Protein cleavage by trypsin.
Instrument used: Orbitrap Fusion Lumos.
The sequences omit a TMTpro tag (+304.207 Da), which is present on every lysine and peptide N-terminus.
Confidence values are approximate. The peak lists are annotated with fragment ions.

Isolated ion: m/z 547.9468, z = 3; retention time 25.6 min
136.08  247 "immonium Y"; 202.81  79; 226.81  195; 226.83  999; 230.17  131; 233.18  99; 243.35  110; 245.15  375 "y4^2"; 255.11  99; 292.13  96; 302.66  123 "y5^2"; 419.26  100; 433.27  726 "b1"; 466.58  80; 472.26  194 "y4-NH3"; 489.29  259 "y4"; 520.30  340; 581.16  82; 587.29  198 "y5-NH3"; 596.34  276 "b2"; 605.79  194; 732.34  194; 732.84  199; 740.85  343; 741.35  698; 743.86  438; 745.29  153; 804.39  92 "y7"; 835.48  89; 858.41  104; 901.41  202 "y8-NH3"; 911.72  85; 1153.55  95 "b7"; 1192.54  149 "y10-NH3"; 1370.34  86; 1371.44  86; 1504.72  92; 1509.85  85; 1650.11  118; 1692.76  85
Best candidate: QYQNAEDTRGR (0.99)
Mods: only the fixed ones; Explained intensity: 35%; Cleavages seen: 5 of 10; Stretches of unproven order: Q3-N4, A5-E6, T8-R11